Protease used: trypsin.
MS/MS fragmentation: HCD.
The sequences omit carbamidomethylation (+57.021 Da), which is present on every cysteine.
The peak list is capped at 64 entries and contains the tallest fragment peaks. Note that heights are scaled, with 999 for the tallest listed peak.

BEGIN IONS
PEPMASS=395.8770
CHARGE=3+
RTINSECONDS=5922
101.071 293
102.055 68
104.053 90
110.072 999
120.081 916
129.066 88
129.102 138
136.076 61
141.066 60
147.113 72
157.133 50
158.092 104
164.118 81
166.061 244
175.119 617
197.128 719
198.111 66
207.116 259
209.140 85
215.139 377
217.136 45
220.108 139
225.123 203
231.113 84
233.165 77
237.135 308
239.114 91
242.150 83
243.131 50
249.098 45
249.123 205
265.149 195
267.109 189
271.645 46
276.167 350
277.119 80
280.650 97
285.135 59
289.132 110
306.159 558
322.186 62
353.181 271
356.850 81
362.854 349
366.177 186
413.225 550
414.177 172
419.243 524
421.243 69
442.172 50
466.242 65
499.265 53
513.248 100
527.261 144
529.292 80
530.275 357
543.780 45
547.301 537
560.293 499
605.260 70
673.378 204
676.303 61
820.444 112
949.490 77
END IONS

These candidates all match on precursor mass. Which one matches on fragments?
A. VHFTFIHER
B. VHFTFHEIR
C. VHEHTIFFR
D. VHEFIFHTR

Select D (VHEFIFHTR). b and y ions matched in the spectrum: 5 for A, 5 for B, 7 for C and 13 for D.

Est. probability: 99%
Explained peaks:
m/z 102.06: imm E
m/z 110.07: imm H
m/z 120.08: imm F
m/z 158.09: y1-NH3
m/z 175.12: y1
m/z 198.11: y3-H2O(2+)
m/z 207.12: y3(2+)
m/z 209.14: a2
m/z 237.14: b2
m/z 239.11: int HT
m/z 249.10: int HE-H2O
m/z 249.12: int EF-CO
m/z 267.11: int HE
m/z 271.65: y4-H2O(2+)
m/z 276.17: y2
m/z 277.12: int EF
m/z 280.65: y4(2+)
m/z 285.14: int FH
m/z 362.85: y8(3+)
m/z 366.18: b3
m/z 413.23: y3
m/z 414.18: int HEF
m/z 466.24: y7-H2O(2+)
m/z 499.27: int IFHT
m/z 513.25: b4
m/z 527.26: int HEFI
m/z 543.78: y8(2+)
m/z 560.29: y4
m/z 673.38: y5
m/z 820.44: y6
m/z 949.49: y7